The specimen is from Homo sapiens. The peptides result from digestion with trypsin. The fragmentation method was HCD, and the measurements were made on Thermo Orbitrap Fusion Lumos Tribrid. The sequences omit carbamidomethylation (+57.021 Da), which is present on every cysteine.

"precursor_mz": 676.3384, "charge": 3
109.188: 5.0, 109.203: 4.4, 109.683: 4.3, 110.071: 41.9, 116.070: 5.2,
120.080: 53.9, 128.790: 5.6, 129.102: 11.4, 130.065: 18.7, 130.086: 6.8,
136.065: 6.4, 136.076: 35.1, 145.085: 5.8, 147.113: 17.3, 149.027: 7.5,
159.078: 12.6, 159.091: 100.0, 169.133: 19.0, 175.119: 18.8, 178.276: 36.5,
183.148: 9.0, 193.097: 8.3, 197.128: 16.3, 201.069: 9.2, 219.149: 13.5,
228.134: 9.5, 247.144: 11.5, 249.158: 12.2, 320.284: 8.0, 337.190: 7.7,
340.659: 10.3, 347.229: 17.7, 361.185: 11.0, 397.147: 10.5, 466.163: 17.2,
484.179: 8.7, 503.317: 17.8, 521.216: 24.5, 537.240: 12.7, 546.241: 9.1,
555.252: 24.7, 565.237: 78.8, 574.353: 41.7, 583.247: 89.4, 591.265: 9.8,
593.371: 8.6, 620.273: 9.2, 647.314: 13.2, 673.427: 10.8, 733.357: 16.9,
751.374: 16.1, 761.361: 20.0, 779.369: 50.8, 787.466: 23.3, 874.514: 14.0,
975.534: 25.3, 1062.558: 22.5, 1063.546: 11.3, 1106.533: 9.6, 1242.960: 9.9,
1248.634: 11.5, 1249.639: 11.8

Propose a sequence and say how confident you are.
* HGDSSVPVWSGMNVAGVSLK [confident]

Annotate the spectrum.
147.11,y1 +K
347.23,y3 +SL
503.32,y5 +GV
574.35,y6 +A
673.43,y7 +V
787.47,y8 +N
975.53,y10 +GM
1062.56,y11 +S
1248.63,y12 +W
397.15,b4
484.18,b5 +S
583.25,b6 +V
340.66,b7++ +P
779.37,b8 +V
555.25,b11++ +WSG
129.10,y1-H2O
130.09,y1-NH3
466.16,b5-H2O
565.24,b6-H2O
761.36,b8-H2O
546.24,b11-H2O++
751.37,a8
169.13,internal VP-CO
197.13,internal VP
228.13,internal VAG
110.07,Imm-H
159.09,Imm-W
1249.64,y12 iso1

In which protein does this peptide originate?
L-lactate dehydrogenase A chain (LDHA, P00338), residues 193 to 212.

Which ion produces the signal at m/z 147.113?
The ion at m/z 147.113 is y1, corresponding to the last residue (K), charge 1+.